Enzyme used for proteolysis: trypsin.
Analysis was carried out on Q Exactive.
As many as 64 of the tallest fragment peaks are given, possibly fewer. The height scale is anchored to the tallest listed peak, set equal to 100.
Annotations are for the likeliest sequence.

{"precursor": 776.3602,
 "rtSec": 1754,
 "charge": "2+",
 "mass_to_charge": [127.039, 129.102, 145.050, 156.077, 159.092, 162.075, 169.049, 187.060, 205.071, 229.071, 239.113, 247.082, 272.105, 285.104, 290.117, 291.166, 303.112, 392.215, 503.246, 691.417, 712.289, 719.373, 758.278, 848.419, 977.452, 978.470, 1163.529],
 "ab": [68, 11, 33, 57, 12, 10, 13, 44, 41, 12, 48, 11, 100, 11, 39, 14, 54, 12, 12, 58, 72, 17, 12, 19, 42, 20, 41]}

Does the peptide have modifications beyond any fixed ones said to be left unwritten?
No, there is none to report.

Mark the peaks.
272.105: b_3-H2O | 977.452: y_9 | 1163.529: y_10 | 290.117: b_3 | 848.419: y_8 | 719.373: y_7 | 291.166: y_3 | 159.092: immonium W | 503.246: y_5-NH3 | 392.215: y_4 | 129.102: y_1-H2O

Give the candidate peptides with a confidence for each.
ASMVWEEAQQTSGK
Conf.: high

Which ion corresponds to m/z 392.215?
Ion: y_4. m/z: 392.215. Corresponds to the last 4 residues (TSGK), charge 1+.